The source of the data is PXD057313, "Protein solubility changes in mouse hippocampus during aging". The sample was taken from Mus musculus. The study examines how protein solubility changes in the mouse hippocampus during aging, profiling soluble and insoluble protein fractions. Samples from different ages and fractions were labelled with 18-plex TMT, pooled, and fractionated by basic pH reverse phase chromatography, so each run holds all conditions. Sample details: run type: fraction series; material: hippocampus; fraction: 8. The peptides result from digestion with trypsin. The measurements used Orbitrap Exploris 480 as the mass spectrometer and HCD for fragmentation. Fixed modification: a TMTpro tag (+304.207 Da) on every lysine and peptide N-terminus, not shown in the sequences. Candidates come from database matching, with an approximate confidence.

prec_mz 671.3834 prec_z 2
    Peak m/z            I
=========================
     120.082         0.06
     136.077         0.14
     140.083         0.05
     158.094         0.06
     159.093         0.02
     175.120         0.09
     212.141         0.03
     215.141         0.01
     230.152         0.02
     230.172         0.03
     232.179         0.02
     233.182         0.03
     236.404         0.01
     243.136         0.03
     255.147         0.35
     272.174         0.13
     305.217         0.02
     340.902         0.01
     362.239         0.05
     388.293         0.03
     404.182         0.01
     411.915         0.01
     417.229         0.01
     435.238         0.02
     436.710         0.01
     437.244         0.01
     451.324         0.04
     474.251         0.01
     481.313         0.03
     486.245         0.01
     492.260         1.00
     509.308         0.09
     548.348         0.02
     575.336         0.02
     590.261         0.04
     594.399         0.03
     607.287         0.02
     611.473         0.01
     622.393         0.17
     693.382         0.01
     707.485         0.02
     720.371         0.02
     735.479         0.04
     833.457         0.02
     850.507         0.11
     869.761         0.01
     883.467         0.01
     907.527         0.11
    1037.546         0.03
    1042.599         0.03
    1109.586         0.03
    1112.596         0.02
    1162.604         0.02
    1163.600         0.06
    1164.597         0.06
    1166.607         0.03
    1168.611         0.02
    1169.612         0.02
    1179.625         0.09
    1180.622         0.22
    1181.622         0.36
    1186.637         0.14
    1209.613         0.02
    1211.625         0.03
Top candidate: GFLIDGYPR, 99%
Modifications: only the fixed ones | Theoretical neutral mass: 1340.7413 Da | Matched intensity: 61% | Bond coverage: 8 of 8
Labelled peaks: F immonium at 120.082 | Y immonium at 136.077 | y1-NH3 at 158.094 | y1 at 175.120 | y2-NH3 at 255.147 | y2 at 272.174 | cleaved tag at 305.217 | b1 at 362.239 | y7++ at 417.229 | y3 at 435.238 | y4-H2O at 474.251 | a2 at 481.313 | y4 at 492.260 | b2 at 509.308 | y5-NH3 at 590.261 | a3 at 594.399 | y5 at 607.287 | b3 at 622.393 | a4 at 707.485 | y6 at 720.371 | b4 at 735.479 | y7 at 833.457 | b5 at 850.507 | b6 at 907.527